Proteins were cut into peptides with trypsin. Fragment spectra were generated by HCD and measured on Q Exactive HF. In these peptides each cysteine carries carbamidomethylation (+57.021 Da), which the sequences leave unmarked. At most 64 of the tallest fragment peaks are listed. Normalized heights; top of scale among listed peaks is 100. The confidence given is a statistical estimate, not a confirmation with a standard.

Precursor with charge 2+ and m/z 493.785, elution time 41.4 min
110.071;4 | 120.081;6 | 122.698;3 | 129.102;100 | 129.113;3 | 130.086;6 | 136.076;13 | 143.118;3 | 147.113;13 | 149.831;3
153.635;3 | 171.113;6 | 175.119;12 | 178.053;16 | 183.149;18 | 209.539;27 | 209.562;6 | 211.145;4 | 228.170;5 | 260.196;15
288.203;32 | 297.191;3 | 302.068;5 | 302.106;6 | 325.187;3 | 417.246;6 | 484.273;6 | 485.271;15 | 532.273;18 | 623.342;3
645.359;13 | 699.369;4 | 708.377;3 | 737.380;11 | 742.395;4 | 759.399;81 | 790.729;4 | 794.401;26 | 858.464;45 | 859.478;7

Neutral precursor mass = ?
The neutral mass is 985.555 Da, from (m/z − 1.00728) × 2.

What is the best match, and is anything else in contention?
KVNIDEIR 99%

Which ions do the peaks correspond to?
immonium R 129.113
y1 175.119
b2-NH3 211.145
b2 228.170
y2 288.203
b3-NH3 325.187
y3 417.246
precursor-NH3^2 485.271
y4 532.273
y5 645.359
b6 699.369
y6 759.399
y7 858.464